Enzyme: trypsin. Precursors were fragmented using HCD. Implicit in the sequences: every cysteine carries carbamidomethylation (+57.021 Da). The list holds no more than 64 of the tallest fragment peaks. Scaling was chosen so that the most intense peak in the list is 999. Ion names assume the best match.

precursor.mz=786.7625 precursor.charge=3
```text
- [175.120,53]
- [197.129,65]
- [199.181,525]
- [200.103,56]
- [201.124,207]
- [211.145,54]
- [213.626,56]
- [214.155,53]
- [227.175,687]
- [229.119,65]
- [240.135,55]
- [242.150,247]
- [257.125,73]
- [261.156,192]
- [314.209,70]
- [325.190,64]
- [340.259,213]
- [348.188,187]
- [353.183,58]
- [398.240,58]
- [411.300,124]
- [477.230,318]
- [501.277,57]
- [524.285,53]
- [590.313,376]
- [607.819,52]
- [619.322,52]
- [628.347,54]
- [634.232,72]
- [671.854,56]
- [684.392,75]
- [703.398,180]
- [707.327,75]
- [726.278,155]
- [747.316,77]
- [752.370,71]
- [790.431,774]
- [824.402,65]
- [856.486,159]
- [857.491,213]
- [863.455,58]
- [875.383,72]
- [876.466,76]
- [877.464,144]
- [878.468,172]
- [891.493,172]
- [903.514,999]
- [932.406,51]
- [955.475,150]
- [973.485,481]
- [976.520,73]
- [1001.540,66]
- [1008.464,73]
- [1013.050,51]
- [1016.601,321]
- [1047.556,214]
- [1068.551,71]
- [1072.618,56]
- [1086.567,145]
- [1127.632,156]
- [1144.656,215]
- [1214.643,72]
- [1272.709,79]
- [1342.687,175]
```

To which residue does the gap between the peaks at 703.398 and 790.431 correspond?
The residue matching the gap of 87.033 is serine (S), residue mass 87.032.

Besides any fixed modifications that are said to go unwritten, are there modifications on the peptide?
Yes, record deamidation on N7.

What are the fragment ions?
a2: 199.181
int(LS): 201.124
int(LQ-CO): 214.155
b2: 227.175
int(DL): 229.119
int(LQ): 242.150
int(QQ): 257.125
y2: 261.156
int(ILS): 314.209
b3: 340.259
y3: 348.188
b4: 411.300
y4: 477.230
y5: 590.313
y11-NH3^2+: 628.347
b7: 684.392
y6: 703.398
y7: 790.431
y8: 903.514
b10-H2O: 955.475
b10: 973.485
y9: 1016.601
b11-H2O: 1068.551
b11: 1086.567
y10-NH3: 1127.632
y10: 1144.656
y11: 1272.709
b13: 1342.687

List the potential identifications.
{"LLIAGTN(+0.98)SSDLQQILSLLESNK": "near certain, 99%"}

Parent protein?
Amino acid transporter heavy chain SLC3A2 (SLC3A2, P08195), residues 375 to 396.

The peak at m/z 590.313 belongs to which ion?
For m/z 590.313, the assignment is y5: the last 5 residues (LESNK), charge 1+.

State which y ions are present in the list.
y2, y3, y4, y5, y6, y7, y8, y9, y10 and y11.